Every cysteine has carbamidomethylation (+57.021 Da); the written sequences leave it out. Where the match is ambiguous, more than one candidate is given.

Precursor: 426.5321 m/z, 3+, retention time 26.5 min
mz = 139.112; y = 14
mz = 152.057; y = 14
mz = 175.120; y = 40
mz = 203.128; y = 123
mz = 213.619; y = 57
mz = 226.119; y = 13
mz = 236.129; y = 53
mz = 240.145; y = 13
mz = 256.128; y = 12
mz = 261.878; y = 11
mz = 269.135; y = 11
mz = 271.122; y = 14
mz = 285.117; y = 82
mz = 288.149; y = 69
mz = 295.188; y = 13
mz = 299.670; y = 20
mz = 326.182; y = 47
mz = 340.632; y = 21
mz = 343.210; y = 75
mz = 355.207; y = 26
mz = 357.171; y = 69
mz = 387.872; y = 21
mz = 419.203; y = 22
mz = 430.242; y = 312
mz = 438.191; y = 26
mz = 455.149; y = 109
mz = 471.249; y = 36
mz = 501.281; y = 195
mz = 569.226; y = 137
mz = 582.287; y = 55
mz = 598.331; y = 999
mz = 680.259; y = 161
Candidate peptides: {"MRS[Phospho]PQPASPAR": "very high"}
Modifications: phosphorylation on S3
Precursor mass error: -0.2 ppm
Cleavages seen: 7 of 10
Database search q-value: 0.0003
Precursor neutral mass: 1276.574 Da
Residues the ladder does not order: M1-R2, P4-Q5, P9-A10
Assigned peaks: 175.120 y1, 226.119 int PQ, 256.128 int PAS, 271.122 b2-NH3, 288.149 b2, 299.670 y6++, 326.182 y3-NH3, 340.632 b5++, 343.210 y3, 357.171 b3-H3PO4, 419.203 b8-H3PO4++, 430.242 y4, 455.149 b3, 501.281 y5, 582.287 b5-H3PO4, 598.331 y6, 680.259 b5

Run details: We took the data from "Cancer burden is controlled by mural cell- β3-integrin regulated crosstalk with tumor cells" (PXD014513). Species: Mus musculus. Conditions of this sample: extract: TiO2 phosphopeptide enrichment. Cleavage enzyme: trypsin. Run on Q Exactive Plus.